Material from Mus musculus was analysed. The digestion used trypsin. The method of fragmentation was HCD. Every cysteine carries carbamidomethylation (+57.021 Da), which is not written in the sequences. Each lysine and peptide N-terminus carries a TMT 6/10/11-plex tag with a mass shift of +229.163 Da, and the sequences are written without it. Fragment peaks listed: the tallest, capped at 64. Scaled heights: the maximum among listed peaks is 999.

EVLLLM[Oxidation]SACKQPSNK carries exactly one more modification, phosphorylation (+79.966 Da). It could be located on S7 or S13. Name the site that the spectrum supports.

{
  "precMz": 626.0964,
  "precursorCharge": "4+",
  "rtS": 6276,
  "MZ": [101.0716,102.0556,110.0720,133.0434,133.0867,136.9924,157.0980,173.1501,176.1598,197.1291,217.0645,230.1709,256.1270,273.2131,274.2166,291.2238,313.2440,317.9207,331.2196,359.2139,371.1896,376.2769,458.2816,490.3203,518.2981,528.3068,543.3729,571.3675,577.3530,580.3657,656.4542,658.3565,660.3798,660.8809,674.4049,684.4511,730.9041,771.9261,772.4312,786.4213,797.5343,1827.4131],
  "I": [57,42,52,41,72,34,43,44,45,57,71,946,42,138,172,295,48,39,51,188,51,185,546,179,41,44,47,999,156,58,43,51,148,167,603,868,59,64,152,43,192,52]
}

On the basis of y3 at 577.3530, y7(2+) at 660.3798 and y4 at 674.4049, the site that fits is S7, not S13. Assigned site S7: EVLLLM[Oxidation]S[Phospho]ACKQPSNK.

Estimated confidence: very strong, 99%
Ions assigned:
101.0716	Imm-Q
102.0556	Imm-E
133.0434	Imm-C(cam)
230.1709	whole tag
331.2196	a1
359.2139	b1
376.2769	y1
458.2816	b2
490.3203	y2
518.2981	internal CK
543.3729	a3
571.3675	b3
577.3530	y3
580.3657	y6(2+)
656.4542	a4
660.3798	y7(2+)
660.8809	y7(2+) isotope
674.4049	y4
684.4511	b4
797.5343	b5